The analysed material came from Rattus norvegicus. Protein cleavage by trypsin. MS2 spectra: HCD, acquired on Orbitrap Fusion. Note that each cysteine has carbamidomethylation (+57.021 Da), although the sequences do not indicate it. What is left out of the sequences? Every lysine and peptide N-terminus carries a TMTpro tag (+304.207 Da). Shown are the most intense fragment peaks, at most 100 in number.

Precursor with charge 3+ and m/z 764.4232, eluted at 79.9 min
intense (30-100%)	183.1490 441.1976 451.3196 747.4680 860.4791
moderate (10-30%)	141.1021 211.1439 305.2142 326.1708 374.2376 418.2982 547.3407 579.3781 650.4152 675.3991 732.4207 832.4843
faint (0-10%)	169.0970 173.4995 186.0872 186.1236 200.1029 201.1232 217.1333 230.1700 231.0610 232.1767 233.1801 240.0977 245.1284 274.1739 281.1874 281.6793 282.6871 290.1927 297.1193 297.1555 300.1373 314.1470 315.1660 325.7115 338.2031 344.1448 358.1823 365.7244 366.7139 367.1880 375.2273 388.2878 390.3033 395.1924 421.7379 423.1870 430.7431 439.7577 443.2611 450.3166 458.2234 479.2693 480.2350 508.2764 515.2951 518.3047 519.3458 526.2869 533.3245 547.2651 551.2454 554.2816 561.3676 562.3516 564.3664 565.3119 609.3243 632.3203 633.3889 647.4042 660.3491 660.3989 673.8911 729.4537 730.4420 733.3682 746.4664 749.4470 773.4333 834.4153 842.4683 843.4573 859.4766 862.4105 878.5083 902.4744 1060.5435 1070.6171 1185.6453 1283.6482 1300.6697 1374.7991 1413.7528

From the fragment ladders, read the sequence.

The precursor ion at m/z 764.4232 carries charge 3+, so its neutral mass is 2290.248 Da.

y series | from C-terminus | start H2O + H+ (19.018):
y1 451.3196: +432.3018 = K(+304.21)
y2 579.3781: +128.0585 = Q
y3 650.4152: +71.0371 = A
y4 747.4680: +97.0528 = P
y5 878.5083: +131.0403 = M
Gap from the last y ion to MH+: 1412.75 = an unassigned stretch

b ladder as read from the N-terminus, with a proton (1.007) as the base:
b1 418.2982: +417.2909 = L/I with the terminal +304.21
b2 547.3407: +129.0425 = E
b3 675.3991: +128.0584 = Q
b4 732.4207: +57.0216 = G
b5 860.4791: +128.0584 = Q
b7 1070.6171: +210.1380 = a gap, perhaps L/I + P
b8 1185.6453: +115.0282 = D
b9 1300.6697: +115.0244 = D
b10 1413.7528: +113.0831 = L/I

From these steps alone: LEQGQ[210.1380 Da]DDLMPAQK. L is written for L/I.

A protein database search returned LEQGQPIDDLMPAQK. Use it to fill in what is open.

210.1380: PI, 210.137 by calculation
Total: 2290.249 Da calculated, 2290.248 Da from the precursor.

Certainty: 0.99
Matched peaks: b5 = 860.48, internal-PIDD = 441.20, y4 = 747.47, y1 = 451.32, internal-PI-28 = 183.15, y2 = 579.38, b2 = 547.34, y4^2 = 374.24, b1 = 418.30, internal-PID = 326.17, y3 = 650.42, a5 = 832.48, b3 = 675.40, b4 = 732.42, internal-PI = 211.14, internal-PA-28 = 141.10, cleaved tag = 305.21, y2-17 = 562.35, b9 = 1300.67, internal-PA = 169.10, internal-PIDDL = 554.28, internal-PAQ = 297.16, y5 = 878.51, internal-QG = 186.09, y2-17^2 = 281.68, internal-IDD = 344.14, a1 = 390.30, y2-18 = 561.37, y4-17^2 = 365.72, y2^2 = 290.19, b10 = 1413.75, y5^2 = 439.76, internal-QGQ = 314.15, b5-18 = 842.47, y4-17 = 730.44, a3 = 647.40, b7 = 1070.62, b5-17 = 843.46, b8 = 1185.65, internal-DD = 231.06, a2 = 519.35, internal-MPA = 300.14, y3^2 = 325.71, internal-AQ = 200.10, y3-17 = 633.39, b9-17 = 1283.65, y4-18 = 729.45